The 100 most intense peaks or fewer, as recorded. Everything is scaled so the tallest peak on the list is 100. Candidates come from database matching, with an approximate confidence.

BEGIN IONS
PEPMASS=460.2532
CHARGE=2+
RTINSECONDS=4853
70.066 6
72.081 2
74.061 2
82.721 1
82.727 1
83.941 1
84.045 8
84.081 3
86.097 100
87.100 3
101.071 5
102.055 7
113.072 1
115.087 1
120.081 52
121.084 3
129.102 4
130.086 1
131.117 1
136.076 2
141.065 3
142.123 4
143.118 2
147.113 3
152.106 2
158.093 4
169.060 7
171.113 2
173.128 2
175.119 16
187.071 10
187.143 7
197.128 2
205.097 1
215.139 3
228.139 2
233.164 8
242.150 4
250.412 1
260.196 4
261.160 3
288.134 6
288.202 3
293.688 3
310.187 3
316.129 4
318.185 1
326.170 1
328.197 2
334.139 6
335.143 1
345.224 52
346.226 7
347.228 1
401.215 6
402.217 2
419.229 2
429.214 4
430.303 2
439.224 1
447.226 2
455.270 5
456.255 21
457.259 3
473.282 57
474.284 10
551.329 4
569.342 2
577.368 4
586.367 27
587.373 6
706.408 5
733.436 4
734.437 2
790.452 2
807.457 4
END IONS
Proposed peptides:
- EGFLQGLR - very strong, 99%
Modified residues: none | Chemical formula: C41H66N12O12 | Monoisotopic mass: 918.4923 Da | Intensity explained: 82% | Bonds covered: 7 of 7 | Protein: Glutamate-1-semialdehyde 2,1-aminomutase (hemL, A0ABM5LZJ0) | Organism: Bacillus atrophaeus | Precursor neutral mass: 918.492 Da | Residues the ladder does not order: none
Interpreted peaks: 86.097 imm(L/I), 473.282 y4, 120.081 imm(F), 345.224 y3, 586.367 y5, 456.255 y4-NH3, 175.119 y1, 474.284 y4 M+1, 187.071 b2, 84.045 imm(E-H2O), 233.164 FL-CO internal, 169.060 b2-H2O, 346.226 y3 M+1, 102.055 a1, 334.139 b3, 587.373 y5 M+1, 101.071 imm(Q), 455.270 y4-H2O, 158.093 y1-NH3, 733.436 y6, 242.150 LQ internal, 316.129 b3-H2O, 429.214 b4-H2O, 261.160 FL internal, 87.100 imm(L/I) M+1, 293.688 y5^2+, 288.202 y2, 457.259 y4-NH3 M+1, 121.084 imm(F) M+1, 569.342 y5-NH3, 171.113 GL internal, 143.118 GL-CO internal, 328.197 y3-NH3, 447.226 b4, 419.229 a4, 790.452 y7, 734.437 y6 M+1, 335.143 b3 M+1, 205.097 GF internal, 347.228 y3 M+2

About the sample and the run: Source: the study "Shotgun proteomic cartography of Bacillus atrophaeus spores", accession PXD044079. Origin (species): Bacillus atrophaeus ATCC 9372. Shotgun proteomics was used to catalogue the proteome of Bacillus atrophaeus spores, a biological indicator used to test decontamination procedures. Four spore protein samples were analysed. Sample conditions: strain: ATCC 9372; material: spores; extract: SDS-PAGE single band, trypsin digest. Peptides were generated by digestion with trypsin. Mass spectrometer used: Q Exactive HF.